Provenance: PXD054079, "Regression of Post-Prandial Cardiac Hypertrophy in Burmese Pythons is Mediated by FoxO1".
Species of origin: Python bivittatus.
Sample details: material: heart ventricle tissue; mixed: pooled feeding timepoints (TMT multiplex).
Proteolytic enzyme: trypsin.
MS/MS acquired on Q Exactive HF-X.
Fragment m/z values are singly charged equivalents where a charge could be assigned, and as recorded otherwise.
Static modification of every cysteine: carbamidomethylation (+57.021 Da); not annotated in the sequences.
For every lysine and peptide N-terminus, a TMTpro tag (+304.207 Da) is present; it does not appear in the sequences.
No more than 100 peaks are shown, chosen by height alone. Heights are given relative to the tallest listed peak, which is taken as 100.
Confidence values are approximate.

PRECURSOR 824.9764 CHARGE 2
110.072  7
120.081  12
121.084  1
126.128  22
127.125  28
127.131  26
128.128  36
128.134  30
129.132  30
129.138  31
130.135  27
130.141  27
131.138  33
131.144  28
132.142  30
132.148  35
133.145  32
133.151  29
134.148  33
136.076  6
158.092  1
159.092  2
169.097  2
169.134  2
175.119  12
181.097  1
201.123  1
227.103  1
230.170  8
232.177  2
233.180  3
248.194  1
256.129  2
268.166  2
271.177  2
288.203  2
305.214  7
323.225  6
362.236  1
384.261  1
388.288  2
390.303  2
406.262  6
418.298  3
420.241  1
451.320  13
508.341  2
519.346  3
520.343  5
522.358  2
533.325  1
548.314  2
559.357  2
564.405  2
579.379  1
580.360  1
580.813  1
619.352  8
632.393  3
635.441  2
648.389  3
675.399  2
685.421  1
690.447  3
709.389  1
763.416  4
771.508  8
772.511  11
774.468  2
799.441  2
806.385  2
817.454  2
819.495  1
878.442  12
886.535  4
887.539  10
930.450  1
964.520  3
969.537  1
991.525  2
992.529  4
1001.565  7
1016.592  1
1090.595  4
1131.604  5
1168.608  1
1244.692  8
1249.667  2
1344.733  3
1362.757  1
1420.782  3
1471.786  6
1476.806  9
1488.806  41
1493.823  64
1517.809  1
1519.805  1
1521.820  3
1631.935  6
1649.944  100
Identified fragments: 175.119 y1 | 288.203 y2 | 559.357 y5 | 771.508 y7 | 886.535 y8 | 1001.565 y9 | 406.262 b1 | 519.346 b2 | 648.389 b3 | 763.416 b4 | 878.442 b5 | 991.525 b6 | 1090.595 b7 | 158.092 y1-NH3 | 271.177 y2-NH3 | 384.261 y3-NH3 | 305.214 tag ion | 126.128 tag reporter | 127.125 tag reporter | 127.131 tag reporter | 128.128 tag reporter | 128.134 tag reporter | 129.132 tag reporter | 129.138 tag reporter | 130.135 tag reporter | 130.141 tag reporter | 131.138 tag reporter | 131.144 tag reporter | 132.142 tag reporter | 132.148 tag reporter | 133.145 tag reporter | 133.151 tag reporter | 134.148 tag reporter
Possible sequences:
* TIEDDLVSALIR [90%]
PTMs: only the fixed ones
Elemental formula: C66[13C]7H126N16[15N]2O24
Calculated monoisotopic mass: 1647.9368 Da
Error: +0.9 ppm
Intensity explained: 57%
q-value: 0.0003
Protein's organism: Python bivittatus